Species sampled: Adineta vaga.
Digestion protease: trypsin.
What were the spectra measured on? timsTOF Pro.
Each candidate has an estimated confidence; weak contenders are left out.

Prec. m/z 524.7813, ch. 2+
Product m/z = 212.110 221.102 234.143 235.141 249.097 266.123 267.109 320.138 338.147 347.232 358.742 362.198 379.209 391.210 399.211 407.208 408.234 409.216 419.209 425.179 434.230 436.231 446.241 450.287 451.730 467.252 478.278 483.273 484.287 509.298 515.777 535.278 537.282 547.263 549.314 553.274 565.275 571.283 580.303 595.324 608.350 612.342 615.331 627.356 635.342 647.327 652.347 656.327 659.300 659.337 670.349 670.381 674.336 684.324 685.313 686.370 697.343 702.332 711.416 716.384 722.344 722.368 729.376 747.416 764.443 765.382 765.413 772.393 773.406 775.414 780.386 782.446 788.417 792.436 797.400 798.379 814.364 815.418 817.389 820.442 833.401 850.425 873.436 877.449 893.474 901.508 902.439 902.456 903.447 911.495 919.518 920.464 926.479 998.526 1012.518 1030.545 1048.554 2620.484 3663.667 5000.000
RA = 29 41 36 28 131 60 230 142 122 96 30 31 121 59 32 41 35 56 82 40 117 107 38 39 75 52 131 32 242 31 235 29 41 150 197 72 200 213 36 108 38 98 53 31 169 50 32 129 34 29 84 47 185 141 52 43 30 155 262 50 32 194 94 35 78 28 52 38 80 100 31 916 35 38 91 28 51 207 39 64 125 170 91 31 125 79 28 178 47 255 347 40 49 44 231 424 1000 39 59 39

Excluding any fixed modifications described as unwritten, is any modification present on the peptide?
No, nothing to report.

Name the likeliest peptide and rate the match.
1. EHAVQHLSK, very strong, 99%

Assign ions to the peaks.
234.143 [y2] | 249.097 [b2-18] | 267.109 [b2] | 320.138 [b3-18] | 338.147 [b3] | 347.232 [y3] | 379.209 [int. QHL] | 399.211 [b7-18^2] | 419.209 [b4-18] | 436.231 [int. HAVQ] | 451.730 [b8^2] | 478.278 [int. VQHL] | 484.287 [y4] | 515.777 [precursor-18^2] | 537.282 [a5] | 547.263 [b5-18] | 565.275 [b5] | 595.324 [y5-17] | 612.342 [y5] | 674.336 [a6] | 684.324 [b6-18] | 685.313 [b6-17] | 702.332 [b6] | 711.416 [y6] | 764.443 [y7-18] | 765.413 [y7-17] | 782.446 [y7] | 797.400 [b7-18] | 798.379 [b7-17] | 815.418 [b7] | 901.508 [y8-18] | 902.456 [b8] | 919.518 [y8] | 1048.554 [precursor]

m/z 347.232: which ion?
The ion at m/z 347.232 is y3, corresponding to the last 3 residues (LSK), charge 1+.

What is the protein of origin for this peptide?
Uncharacterized protein (EDS130_LOCUS22717, A0A814KFL6, Adineta ricciae), residues 7 to 15 (shared; other genes: 3).